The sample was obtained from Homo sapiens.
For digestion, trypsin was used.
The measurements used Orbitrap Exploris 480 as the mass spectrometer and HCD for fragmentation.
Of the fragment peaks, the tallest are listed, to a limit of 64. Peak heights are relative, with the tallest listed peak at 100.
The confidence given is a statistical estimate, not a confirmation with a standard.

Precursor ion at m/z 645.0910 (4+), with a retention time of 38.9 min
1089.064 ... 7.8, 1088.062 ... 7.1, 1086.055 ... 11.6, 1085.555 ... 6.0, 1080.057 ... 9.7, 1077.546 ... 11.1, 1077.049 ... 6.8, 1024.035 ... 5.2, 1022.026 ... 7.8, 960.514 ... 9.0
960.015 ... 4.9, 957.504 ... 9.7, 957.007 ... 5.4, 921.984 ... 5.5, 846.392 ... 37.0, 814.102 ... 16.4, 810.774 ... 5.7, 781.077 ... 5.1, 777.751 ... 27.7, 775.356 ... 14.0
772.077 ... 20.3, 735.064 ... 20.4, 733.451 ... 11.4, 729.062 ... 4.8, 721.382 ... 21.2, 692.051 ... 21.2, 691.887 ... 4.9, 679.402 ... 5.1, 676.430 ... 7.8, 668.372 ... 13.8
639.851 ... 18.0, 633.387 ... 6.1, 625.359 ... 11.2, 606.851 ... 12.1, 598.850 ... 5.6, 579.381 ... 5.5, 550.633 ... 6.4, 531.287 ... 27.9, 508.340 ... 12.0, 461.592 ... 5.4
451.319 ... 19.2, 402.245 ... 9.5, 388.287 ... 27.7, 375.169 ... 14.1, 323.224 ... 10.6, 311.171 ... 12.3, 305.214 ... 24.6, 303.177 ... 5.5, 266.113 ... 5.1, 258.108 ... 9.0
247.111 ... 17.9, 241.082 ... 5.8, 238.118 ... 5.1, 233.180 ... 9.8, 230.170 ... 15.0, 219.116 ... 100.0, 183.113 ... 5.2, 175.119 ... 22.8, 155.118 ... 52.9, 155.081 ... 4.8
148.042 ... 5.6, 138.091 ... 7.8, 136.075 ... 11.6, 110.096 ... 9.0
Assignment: M(+15.99)VQEAEK(+304.21)YK(+304.21)AEDEVQR
Estimated confidence: 99%
PTMs: oxidation on M1, a TMTpro tag on K7 and a TMTpro tag on K9
Theoretical neutral mass: 2576.3401 Da
Error: -2.0 ppm
Share of listed intensity explained: 53%
Bond coverage: 14 of 15
Organism: Homo sapiens
Marked peaks: 175.119 y1; 303.177 y2; 402.245 y3; 531.287 y4; 775.356 y6; 846.392 y7; 639.851 y8++; 721.382 y9++; 625.359 y10+++; 668.372 y11+++; 692.051 y12+++; 735.064 y13+++; 777.751 y14+++; 810.774 y15+++; 247.111 b2; 375.169 b3; 1024.035 b12++; 183.113 b2-CH4SO; 311.171 b3-CH4SO; 219.116 a2; 258.108 int. QE; 633.387 int. AEK(+304.21); 136.075 Imm-Y; 305.214 intact tag